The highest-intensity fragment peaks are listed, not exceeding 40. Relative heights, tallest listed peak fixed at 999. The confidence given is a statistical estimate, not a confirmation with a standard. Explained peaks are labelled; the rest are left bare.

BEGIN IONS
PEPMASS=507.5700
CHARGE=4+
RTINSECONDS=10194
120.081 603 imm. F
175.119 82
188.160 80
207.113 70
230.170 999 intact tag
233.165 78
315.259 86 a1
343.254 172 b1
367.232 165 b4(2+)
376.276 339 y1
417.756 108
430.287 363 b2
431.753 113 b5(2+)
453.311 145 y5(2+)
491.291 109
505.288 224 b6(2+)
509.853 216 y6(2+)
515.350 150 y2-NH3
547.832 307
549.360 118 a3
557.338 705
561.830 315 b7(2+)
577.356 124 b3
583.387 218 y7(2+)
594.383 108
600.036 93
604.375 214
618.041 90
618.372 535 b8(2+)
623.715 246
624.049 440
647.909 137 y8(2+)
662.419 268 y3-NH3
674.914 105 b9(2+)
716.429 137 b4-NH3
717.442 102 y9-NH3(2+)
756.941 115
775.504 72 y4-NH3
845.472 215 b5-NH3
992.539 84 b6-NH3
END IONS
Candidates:
1) [+229.1629]-LSFREFLLIFRK[+229.1629], probability 99%
Mods: a TMT 6/10/11-plex tag on the N-terminus and a TMT 6/10/11-plex tag on K12
Chemical formula: C93[13C]8H161N21[15N]2O20
Precursor mass error: +0.6 ppm
Matched intensity: 68%
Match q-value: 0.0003
Protein match: EF-hand domain-containing protein D2 (EFHD2, Q96C19)
Position in protein: 148-159
Residues the ladder does not order: F10-R11

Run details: Sample: Homo sapiens. Experimental condition: material: lung tissue; clinical group: never-smoker lung adenocarcinoma without EGFR or ALK alteration; extract: tryptic peptides, high-pH reversed-phase fraction, global proteome; fraction: 20. The enzyme used for digestion was trypsin. Recorded with HCD fragmentation (instrument: Q Exactive).